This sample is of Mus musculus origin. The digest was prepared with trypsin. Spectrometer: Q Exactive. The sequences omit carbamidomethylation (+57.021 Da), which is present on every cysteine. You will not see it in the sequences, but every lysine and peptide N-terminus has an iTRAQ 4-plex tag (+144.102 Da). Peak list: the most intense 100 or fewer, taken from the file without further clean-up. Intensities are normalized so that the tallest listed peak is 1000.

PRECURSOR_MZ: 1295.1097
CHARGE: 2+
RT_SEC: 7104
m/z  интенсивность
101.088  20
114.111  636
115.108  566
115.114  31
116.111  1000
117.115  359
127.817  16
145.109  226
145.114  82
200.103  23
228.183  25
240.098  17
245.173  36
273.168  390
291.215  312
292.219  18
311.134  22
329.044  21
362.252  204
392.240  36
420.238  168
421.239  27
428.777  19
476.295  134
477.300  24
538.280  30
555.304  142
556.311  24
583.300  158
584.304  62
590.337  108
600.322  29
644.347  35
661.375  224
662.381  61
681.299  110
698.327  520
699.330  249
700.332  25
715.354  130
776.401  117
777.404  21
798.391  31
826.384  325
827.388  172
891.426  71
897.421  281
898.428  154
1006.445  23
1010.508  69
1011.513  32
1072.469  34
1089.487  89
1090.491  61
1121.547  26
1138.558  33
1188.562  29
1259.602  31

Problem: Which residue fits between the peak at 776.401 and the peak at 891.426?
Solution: Gap 115.025: aspartate (D), residue mass 115.027.

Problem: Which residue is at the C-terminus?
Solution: K, lysine.

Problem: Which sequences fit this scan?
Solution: QFYDQALQQAVM[Oxidation]DDDANNAK
Probability: 99%

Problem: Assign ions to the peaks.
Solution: 291.215 -> y1, 362.252 -> y2, 476.295 -> y3, 590.337 -> y4, 661.375 -> y5, 776.401 -> y6, 891.426 -> y7, 273.168 -> b1, 420.238 -> b2, 583.300 -> b3, 698.327 -> b4, 826.384 -> b5, 897.421 -> b6, 1010.508 -> b7, 1138.558 -> b8, 644.347 -> y5-NH3, 1089.487 -> y9-CH4SO, 1188.562 -> y10-CH4SO, 1259.602 -> y11-CH4SO, 681.299 -> b4-NH3, 1121.547 -> b8-NH3, 245.173 -> a1, 392.240 -> a2, 555.304 -> a3, 798.391 -> a5, 200.103 -> int(QA), 145.109 -> cleaved tag, 114.111 -> reporter, 115.108 -> reporter, 115.114 -> reporter, 116.111 -> reporter, 117.115 -> reporter, 292.219 -> y1 isotope, 421.239 -> b2 isotope, 477.300 -> y3 isotope, 556.311 -> a3 isotope, 584.304 -> b3 isotope, 662.381 -> y5 isotope, 699.330 -> b4 isotope, 700.332 -> b4 2nd isotope, 777.404 -> y6 isotope, 827.388 -> b5 isotope, 898.428 -> b6 isotope, 1011.513 -> b7 isotope, 1090.491 -> y9-CH4SO isotope

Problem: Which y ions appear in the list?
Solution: y1, y2, y3, y4, y5, y6 and y7.

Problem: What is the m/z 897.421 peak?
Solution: The signal at m/z 897.421 corresponds to b6, namely the first 6 residues (QFYDQA), charge 1+.

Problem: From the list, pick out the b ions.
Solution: b1, b2, b3, b4, b5, b6, b7 and b8.